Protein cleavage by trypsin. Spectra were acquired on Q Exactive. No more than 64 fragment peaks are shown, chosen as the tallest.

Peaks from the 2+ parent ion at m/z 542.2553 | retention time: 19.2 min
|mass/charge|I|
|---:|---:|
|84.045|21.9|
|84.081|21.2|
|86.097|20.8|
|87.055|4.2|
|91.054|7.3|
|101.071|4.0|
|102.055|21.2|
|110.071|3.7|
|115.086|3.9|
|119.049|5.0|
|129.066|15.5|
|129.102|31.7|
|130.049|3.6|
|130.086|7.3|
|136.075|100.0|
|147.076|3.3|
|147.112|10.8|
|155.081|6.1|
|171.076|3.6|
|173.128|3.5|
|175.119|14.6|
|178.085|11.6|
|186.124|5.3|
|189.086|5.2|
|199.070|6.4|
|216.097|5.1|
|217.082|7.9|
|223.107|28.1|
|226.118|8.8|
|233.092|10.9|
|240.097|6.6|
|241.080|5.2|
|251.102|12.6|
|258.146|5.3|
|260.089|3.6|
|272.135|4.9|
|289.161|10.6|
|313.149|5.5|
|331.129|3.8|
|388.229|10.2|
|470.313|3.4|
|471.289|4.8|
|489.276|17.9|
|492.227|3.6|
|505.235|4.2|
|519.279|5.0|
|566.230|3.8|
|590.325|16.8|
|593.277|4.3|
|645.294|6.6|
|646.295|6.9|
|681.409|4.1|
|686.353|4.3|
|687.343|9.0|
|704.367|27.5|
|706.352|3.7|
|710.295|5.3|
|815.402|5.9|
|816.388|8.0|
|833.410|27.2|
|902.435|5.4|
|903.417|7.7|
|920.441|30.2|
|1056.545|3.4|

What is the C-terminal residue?
Arginine, R.

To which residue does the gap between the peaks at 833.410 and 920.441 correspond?
Difference 87.031, in line with serine (S) (residue mass 87.032).

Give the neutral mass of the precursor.
In daltons, 1082.496, from (m/z − 1.00728) × 2.

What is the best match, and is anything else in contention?
YSENTTVNR (prob. 99%)

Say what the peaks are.
imm. E-H2O = 84.045, imm. N = 87.055, imm. E = 102.055, imm. Y = 136.075, y(1) = 175.119, SE-CO internal = 189.086, SE-H2O internal = 199.070, NT internal = 216.097, SE internal = 217.082, a(2) = 223.107, b(2)-H2O = 233.092, b(2) = 251.102, y(2)-NH3 = 272.135, y(2) = 289.161, y(3) = 388.229, y(4) = 489.276, y(5) = 590.325, y(6)-H2O = 686.353, y(6)-NH3 = 687.343, y(6) = 704.367, y(7)-H2O = 815.402, y(7)-NH3 = 816.388, y(7) = 833.410, y(8)-H2O = 902.435, y(8)-NH3 = 903.417, y(8) = 920.441

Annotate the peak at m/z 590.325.
At m/z 590.325 the ion is y(5), which denotes the last 5 residues (TTVNR), charge 1+.

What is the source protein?
QCR2 (MEDL_49481, A0A8S3U2W9), residues 299 to 307; number of other genes with the same peptide: 1.